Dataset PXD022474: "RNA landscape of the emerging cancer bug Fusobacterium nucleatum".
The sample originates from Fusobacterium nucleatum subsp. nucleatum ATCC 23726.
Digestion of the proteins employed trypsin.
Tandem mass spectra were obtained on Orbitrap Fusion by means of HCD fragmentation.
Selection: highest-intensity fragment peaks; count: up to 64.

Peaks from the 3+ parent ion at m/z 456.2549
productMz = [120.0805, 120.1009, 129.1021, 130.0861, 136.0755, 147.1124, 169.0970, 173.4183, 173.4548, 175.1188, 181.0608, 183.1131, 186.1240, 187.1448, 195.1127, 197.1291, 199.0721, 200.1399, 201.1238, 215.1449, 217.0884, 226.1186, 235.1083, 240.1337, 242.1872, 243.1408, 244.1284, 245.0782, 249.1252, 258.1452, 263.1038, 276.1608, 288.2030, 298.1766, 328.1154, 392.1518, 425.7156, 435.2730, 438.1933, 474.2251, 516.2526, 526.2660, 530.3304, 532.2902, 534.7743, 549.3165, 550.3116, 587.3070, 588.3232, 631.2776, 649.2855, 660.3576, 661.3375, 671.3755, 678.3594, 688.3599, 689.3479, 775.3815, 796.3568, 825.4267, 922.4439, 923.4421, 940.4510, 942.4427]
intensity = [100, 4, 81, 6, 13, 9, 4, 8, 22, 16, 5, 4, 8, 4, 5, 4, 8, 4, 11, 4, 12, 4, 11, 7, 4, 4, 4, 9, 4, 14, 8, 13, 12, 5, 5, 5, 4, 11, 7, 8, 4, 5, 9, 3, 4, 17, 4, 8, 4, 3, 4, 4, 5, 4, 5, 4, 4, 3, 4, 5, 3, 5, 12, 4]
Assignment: GKLKDFENFLR, probability 99%
Modified residues: none
Chemical formula: C63H99N17O17
Calculated monoisotopic mass: 1365.7405 Da
Mass error: +1.7 ppm
Cleavages seen: 9 of 10
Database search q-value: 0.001
Fragment annotation:
120.0805 immonium F
169.0970 b2-NH3
175.1188 y1
186.1240 b2
288.2030 y2
435.2730 y3
526.2660 y8-NH3^2
532.2902 y4-NH3
534.7743 y8^2
549.3165 y4
661.3375 y5-NH3
678.3594 y5
825.4267 y6
922.4439 y7-H2O
940.4510 y7